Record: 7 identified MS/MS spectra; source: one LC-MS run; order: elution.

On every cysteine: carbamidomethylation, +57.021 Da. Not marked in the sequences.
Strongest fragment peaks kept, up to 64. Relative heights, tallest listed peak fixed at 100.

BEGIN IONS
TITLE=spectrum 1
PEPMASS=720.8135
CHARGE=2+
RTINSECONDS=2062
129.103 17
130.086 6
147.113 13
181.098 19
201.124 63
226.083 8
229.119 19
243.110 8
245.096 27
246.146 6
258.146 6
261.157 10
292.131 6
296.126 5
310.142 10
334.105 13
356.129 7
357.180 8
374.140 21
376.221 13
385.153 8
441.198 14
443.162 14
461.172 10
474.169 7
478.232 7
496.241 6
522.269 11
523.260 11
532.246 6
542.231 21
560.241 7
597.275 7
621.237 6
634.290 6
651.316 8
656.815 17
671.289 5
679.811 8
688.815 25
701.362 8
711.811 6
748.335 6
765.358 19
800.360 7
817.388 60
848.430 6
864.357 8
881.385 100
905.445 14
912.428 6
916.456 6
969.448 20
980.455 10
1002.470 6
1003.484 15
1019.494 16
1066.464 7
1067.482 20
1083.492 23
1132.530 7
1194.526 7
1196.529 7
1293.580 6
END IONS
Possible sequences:
- M(+15.99)PESVPM(+15.99)DNFNK (firm)
Backbone bonds with an ion: 8 of 11; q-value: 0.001
Ions assigned: [(129.103, "y1-H2O+"), (130.086, "y1-NH3+"), (147.113, "y1+"), (181.098, "b2-CH4SO+"), (245.096, "b2+"), (261.157, "y2+"), (310.142, "b3-CH4SO+"), (356.129, "b3-H2O+"), (374.140, "b3+"), (441.198, "y7++"), (443.162, "b4-H2O+"), (461.172, "b4+"), (474.169, "internal-PM(+15.99)DN"), (496.241, "b5-CH4SO+"), (522.269, "y4+"), (532.246, "a5+"), (542.231, "b5-H2O+"), (560.241, "b5+"), (621.237, "internal-PM(+15.99)DNF"), (688.815, "precursor-CH4SO++"), (711.811, "precursor-H2O++"), (817.388, "y7-CH4SO+"), (864.357, "y7-NH3+"), (881.385, "y7+"), (916.456, "y8-CH4SO+"), (980.455, "y8+"), (1003.484, "y9-CH4SO+"), (1067.482, "y9+"), (1132.530, "y10-CH4SO+"), (1196.529, "y10+"), (1293.580, "y11+")]

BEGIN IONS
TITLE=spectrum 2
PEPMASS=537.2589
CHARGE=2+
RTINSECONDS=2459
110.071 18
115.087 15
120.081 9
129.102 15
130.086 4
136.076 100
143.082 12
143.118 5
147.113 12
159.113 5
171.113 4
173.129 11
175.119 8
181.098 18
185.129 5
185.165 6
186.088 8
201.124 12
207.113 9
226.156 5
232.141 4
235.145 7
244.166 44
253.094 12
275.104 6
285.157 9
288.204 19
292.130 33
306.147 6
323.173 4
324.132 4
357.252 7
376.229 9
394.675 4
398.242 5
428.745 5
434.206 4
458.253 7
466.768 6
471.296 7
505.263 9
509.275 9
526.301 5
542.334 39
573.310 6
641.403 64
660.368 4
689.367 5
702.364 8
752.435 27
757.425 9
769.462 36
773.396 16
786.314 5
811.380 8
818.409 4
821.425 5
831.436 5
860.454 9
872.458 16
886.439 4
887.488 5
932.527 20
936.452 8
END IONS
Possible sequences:
- HDAIM(+15.99)SDLR (good)
Backbone bonds with an ion: 5 of 8; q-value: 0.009
Ions assigned: [(110.071, "imm(H)"), (175.119, "y1+"), (253.094, "b2+"), (288.204, "y2+"), (324.132, "b3+"), (505.263, "precursor-CH4SO++"), (757.425, "y7-CH4SO+"), (786.314, "b7+"), (821.425, "y7+"), (872.458, "y8-CH4SO+"), (936.452, "y8+")]

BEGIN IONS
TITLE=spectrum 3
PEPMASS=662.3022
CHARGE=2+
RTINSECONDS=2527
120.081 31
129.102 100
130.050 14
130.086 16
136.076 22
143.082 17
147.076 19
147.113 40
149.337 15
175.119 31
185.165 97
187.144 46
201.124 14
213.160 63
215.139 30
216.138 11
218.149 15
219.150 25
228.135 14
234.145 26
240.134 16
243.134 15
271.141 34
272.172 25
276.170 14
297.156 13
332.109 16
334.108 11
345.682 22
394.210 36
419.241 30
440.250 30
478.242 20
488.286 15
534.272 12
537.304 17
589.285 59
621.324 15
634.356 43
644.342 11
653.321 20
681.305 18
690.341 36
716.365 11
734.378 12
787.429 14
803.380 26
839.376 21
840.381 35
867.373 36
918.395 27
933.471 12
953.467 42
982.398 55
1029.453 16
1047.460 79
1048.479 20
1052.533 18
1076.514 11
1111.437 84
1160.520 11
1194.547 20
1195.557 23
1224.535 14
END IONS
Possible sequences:
- VLEDGEM(+15.99)DFPR (firm)
Backbone bonds with an ion: 9 of 10; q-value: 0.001
Ions assigned: [(120.081, "imm(F)"), (175.119, "y1+"), (185.165, "a2+"), (213.160, "b2+"), (272.172, "y2+"), (334.108, "internal-GEM(+15.99)"), (419.241, "y3+"), (534.272, "y4+"), (681.305, "y5+"), (867.373, "y7+"), (918.395, "y8-CH4SO+"), (982.398, "y8+"), (1111.437, "y9+"), (1160.520, "y10-CH4SO+"), (1224.535, "y10+")]

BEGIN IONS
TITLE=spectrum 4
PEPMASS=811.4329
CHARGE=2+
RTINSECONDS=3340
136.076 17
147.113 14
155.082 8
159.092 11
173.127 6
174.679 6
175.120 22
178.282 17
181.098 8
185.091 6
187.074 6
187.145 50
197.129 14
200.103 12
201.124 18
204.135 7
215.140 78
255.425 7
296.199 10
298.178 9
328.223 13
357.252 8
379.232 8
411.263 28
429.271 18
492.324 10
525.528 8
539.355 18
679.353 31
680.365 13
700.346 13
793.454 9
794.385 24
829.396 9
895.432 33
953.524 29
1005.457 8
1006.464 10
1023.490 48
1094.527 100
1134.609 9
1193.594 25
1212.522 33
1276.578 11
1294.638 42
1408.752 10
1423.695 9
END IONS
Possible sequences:
- TLITVAQTDGNYLGR (firm)
Backbone bonds with an ion: 9 of 14; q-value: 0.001
Ions assigned: [(136.076, "imm(Y)"), (173.127, "internal-TV-CO"), (175.120, "y1+"), (187.145, "a2+"), (197.129, "b2-H2O+"), (200.103, "internal-AQ"), (201.124, "internal-TV"), (215.140, "b2+"), (328.223, "b3+"), (411.263, "b4-H2O+"), (429.271, "b4+"), (679.353, "y6+"), (794.385, "y7+"), (895.432, "y8+"), (1006.464, "y9-NH3+"), (1023.490, "y9+"), (1094.527, "y10+"), (1193.594, "y11+"), (1294.638, "y12+")]

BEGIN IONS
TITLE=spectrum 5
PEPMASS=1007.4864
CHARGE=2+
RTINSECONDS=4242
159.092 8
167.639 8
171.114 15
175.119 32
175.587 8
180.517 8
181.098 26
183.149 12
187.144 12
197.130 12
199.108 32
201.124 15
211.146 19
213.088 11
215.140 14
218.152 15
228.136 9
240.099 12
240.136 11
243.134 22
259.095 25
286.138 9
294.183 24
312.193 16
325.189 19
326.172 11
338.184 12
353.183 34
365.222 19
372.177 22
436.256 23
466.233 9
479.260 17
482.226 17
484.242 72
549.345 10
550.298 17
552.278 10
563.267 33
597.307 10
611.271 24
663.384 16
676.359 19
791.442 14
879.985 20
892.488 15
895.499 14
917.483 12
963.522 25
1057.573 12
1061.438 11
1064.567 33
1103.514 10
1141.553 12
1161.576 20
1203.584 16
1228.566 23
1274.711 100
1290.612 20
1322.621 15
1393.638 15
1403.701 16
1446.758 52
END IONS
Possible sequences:
- (-17.03)-QQIEELEDELQITEDAK (firm)
Backbone bonds with an ion: 10 of 16; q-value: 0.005
Ions assigned: [(201.124, "y2-NH3+"), (218.152, "y2+"), (240.099, "b2+"), (325.189, "a3+"), (353.183, "b3+"), (372.177, "internal-IEE"), (482.226, "b4+"), (563.267, "y5+"), (611.271, "b5+"), (676.359, "y6+"), (917.483, "y8+"), (1161.576, "y10+"), (1290.612, "y11+"), (1403.701, "y12+")]

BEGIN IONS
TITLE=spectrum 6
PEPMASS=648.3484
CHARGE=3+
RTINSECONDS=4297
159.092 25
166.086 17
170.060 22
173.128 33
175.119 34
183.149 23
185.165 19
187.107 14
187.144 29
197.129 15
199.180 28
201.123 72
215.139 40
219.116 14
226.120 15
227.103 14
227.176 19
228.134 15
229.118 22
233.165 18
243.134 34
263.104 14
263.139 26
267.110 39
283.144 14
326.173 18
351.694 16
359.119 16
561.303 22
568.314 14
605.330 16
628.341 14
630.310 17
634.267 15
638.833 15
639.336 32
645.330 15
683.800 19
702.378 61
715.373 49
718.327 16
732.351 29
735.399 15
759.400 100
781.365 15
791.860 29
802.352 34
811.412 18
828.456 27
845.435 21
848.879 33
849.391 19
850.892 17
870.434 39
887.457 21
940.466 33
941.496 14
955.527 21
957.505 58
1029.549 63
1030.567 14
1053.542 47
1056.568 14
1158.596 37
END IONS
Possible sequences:
- KNPEVFIEVQGPGSSAGVK (good)
Backbone bonds with an ion: 8 of 18; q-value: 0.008
Ions assigned: [(226.120, "b2-NH3+"), (228.134, "internal-AGV"), (326.173, "internal-PEV"), (351.694, "y8++"), (568.314, "b5+"), (605.330, "y7+"), (702.378, "y8+"), (715.373, "b6+"), (759.400, "y9+"), (828.456, "b7+"), (870.434, "y10-NH3+"), (887.457, "y10+"), (940.466, "b8-NH3+"), (957.505, "b8+"), (1056.568, "b9+")]

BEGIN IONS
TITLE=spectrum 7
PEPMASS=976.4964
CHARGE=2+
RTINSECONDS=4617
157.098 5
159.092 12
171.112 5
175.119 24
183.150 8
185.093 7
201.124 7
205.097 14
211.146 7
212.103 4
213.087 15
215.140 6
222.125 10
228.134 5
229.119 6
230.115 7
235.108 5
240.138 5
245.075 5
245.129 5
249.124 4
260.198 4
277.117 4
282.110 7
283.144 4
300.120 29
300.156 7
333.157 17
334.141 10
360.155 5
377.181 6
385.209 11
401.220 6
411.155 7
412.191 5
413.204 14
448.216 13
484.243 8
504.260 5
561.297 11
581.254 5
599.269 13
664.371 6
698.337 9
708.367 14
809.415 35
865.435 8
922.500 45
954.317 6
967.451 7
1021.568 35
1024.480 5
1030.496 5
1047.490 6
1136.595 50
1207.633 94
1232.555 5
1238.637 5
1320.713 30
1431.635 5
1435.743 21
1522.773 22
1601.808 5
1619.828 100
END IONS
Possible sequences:
- FGQPSDIADVVTFLASER (firm)
Backbone bonds with an ion: 10 of 17; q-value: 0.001
Ions assigned: [(157.098, "internal-PS-CO"), (175.119, "y1+"), (185.093, "internal-PS"), (201.124, "internal-VT"), (205.097, "b2+"), (229.119, "internal-DI"), (249.124, "internal-TF"), (282.110, "internal-PSD-H2O"), (300.120, "internal-PSD"), (300.156, "internal-DIA"), (333.157, "b3+"), (385.209, "internal-ADVV"), (413.204, "internal-PSDI"), (484.243, "internal-PSDIA"), (599.269, "internal-PSDIAD"), (865.435, "y16-H2O++"), (922.500, "y8+"), (1021.568, "y9+"), (1136.595, "y10+"), (1207.633, "y11+"), (1320.713, "y12+"), (1435.743, "y13+"), (1522.773, "y14+"), (1601.808, "y15-H2O+"), (1619.828, "y15+")]

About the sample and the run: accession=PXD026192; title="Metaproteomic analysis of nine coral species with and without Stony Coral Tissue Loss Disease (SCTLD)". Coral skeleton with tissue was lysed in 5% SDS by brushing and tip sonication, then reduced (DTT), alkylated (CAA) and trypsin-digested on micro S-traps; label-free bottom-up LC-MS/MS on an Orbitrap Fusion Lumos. Sample conditions: organism: Diploria labyrinthiformis; material: coral nubbin (tissue with skeleton). Peptides were generated by digestion with trypsin. Instrument: Orbitrap Fusion Lumos.